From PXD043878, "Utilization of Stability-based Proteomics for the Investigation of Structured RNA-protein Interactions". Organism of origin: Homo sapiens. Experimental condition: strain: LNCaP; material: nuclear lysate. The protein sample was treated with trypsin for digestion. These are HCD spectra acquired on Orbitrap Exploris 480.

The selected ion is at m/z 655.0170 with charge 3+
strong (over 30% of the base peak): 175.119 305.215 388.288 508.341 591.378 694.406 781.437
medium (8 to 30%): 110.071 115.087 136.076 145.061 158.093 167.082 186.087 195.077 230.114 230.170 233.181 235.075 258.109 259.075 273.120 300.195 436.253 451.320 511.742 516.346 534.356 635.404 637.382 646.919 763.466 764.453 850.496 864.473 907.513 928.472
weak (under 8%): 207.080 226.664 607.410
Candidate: K(+304.21)TTQSGQM(+15.99)SGEGK(+304.21) 95%
Mods: a TMTpro tag on K1, oxidation on M8 and a TMTpro tag on K13 | Error: -2.3 ppm | Backbone bonds with an ion: 11 of 12 | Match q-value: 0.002 | From protein: Cleavage and polyadenylation specificity factor subunit 6 (CPSF6, Q16630) | Protein positions: 173-185 | Precursor neutral mass: 1962.029 Da | Order not shown by the fragments: K1-T2
Annotated peaks:
508.341 y2
781.437 y5
305.215 cleaved tag
694.406 y4
534.356 b2
763.466 b4
451.320 y1
186.087 int(GQ)
635.404 b3
516.346 b2-18
637.382 y3
273.120 int(QSG)
158.093 int(GQ-28)
230.114 int(TQ)
864.473 y6-64
907.513 b6
850.496 b5
235.075 int(M(+15.99)S)
145.061 int(SG)
928.472 y6
607.410 a3
207.080 int(M(+15.99)S-28)